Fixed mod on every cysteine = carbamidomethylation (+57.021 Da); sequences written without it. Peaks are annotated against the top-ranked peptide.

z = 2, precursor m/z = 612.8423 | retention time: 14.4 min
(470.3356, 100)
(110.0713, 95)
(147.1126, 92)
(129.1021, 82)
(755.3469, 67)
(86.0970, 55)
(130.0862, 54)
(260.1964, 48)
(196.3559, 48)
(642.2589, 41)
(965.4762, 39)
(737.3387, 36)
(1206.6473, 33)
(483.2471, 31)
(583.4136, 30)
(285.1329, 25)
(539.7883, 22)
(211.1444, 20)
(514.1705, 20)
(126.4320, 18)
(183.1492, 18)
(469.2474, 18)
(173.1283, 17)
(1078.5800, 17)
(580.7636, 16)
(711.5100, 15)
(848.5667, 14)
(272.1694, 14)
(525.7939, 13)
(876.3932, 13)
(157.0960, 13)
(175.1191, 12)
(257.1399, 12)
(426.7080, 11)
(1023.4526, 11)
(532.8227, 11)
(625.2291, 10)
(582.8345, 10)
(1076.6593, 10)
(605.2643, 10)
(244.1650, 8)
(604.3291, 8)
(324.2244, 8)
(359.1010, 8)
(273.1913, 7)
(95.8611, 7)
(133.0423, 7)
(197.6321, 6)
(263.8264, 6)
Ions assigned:
147.1126,y1
260.1964,y2
470.3356,y4
583.4136,y5
711.5100,y6
848.5667,y7
532.8227,y9^2+
514.1705,b4
642.2589,b5
755.3469,b6
426.7080,b7^2+
965.4762,b8
483.2471,b8^2+
1078.5800,b9
539.7883,b9^2+
129.1021,y1-H2O
130.0862,y1-NH3
359.1010,b3-H2O
625.2291,b5-NH3
737.3387,b6-H2O
133.0423,a1
604.3291,p-NH3^2+
183.1492,internal-IP-CO
211.1444,internal-IP
86.0970,imm L/I
110.0713,imm H
Sequence: CSEHKIPLIK 99%
Modified residues: only the fixed ones
Intensity explained: 74%
Bonds covered: 8 of 9
Protein: 40S ribosomal protein S12 (SMACR_02194, A0A8S8ZUY9)
Residues: 85-94
Organism: Sordaria macrospora
Measured neutral mass: 1223.670 Da
Specificity: one end was not made by the enzyme

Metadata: This one is from Sordaria macrospora. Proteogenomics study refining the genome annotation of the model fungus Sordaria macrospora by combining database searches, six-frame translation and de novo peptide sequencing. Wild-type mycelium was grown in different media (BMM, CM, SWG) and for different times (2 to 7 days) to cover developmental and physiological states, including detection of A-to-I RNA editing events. Conditions of this sample: strain: R19027 (wild type); genotype: wild type; genome: PRJNA391581; material: mycelium; time: 7 days; medium: BMM liquid medium; method: trypsin digestion, pH 8. Peptides were generated by digestion with trypsin.